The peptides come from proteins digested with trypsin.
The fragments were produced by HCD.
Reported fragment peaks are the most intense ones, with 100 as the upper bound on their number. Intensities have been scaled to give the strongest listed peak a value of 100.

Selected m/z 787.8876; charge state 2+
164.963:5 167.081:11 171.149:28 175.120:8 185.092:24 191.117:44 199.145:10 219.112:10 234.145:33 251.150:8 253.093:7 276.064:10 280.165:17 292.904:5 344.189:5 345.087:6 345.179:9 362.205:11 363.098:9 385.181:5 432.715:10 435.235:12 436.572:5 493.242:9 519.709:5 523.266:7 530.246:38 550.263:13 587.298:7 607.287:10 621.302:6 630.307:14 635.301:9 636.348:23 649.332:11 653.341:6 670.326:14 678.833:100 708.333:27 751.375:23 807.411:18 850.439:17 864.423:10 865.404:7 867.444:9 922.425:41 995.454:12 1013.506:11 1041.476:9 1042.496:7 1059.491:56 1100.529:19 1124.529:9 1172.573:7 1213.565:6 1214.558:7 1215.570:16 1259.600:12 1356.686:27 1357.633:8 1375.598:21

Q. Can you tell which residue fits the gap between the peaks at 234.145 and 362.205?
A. Peak-to-peak difference 128.060; matches glutamine (Q), residue mass 128.059.

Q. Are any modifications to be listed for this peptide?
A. None to report.

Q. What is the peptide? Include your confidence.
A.
1) AFPSLHDVTNMQSK [secure, 99%]

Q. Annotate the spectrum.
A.
167.08,int. PS-H2O
185.09,int. PS
191.12,a2
219.11,b2
234.15,y2
251.15,int. LH
253.09,int. HD
344.19,y3-H2O
345.18,y3-NH3
362.21,y3
385.18,b4-H2O
435.24,int. PSLH
493.24,y4
530.25,y9(2+)
550.26,int. PSLHD
607.29,y5
621.30,y11-H2O(2+)
630.31,y11(2+)
649.33,int. PSLHDV
653.34,b6
670.33,y12-NH3(2+)
678.83,y12(2+)
708.33,y6
807.41,y7
867.44,b8
922.43,y8
1041.48,y9-H2O
1059.49,y9
1172.57,y10
1213.57,b11
1214.56,b11 13C
1259.60,y11

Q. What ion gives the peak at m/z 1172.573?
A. m/z 1172.573 = y10; the last 10 residues (LHDVTNMQSK), charge 1+.

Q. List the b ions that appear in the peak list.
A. b2, b6, b8 and b11.